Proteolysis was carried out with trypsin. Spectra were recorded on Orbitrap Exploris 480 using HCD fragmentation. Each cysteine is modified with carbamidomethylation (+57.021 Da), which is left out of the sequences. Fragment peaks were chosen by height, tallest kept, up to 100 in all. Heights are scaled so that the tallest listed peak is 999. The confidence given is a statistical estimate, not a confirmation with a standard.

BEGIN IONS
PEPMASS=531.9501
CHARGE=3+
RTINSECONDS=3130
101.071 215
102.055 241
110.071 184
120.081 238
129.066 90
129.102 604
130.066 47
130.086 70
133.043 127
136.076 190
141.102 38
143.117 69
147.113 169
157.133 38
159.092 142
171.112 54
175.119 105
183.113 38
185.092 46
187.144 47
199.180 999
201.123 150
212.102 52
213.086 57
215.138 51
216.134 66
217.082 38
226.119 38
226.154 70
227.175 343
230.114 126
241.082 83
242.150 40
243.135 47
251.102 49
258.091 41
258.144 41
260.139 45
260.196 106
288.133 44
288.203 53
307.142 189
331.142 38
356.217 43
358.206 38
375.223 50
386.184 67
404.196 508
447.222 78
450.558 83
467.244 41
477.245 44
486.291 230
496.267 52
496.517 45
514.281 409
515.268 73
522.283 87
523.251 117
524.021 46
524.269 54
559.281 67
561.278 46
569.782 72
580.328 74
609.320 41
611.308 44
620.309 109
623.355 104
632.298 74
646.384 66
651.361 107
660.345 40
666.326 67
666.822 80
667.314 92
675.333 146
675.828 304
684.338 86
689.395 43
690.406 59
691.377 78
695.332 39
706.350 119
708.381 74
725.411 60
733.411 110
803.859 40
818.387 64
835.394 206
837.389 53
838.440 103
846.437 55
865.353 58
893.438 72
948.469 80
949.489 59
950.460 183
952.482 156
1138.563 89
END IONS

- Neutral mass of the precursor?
  Result 1592.828 Da; calc: (m/z − 1.00728) × 3.

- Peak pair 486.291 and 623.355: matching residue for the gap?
  The two peaks differ by 137.064; this matches histidine (H), residue mass 137.059.

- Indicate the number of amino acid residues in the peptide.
  The peptide is 13 residues long.

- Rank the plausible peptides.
  LIQTWNSQHPELK [almost certain]

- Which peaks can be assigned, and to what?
  147.113  y1
260.196  y2
486.291  y4
623.355  y5
838.440  y7
952.482  y8
1138.563  y9
569.782  y9(2+)
620.309  y10(2+)
684.338  y11(2+)
227.175  b2
129.102  y1-H2O
130.086  y1-NH3
611.308  y10-H2O(2+)
675.333  y11-H2O(2+)
675.828  y11-NH3(2+)
199.180  a2
477.245  internal-HPEL
101.071  immonium Q
102.055  immonium E
110.071  immonium H
159.092  immonium W

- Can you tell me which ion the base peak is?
  The ion a2 accounts for m/z 199.180: the first 2 residues (LI), charge 1+, minus CO.

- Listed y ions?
  y1, y2, y4, y5, y7, y8, y9, y10 and y11.

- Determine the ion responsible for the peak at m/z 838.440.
  At m/z 838.440 the ion is y7, which denotes the last 7 residues (SQHPELK), charge 1+.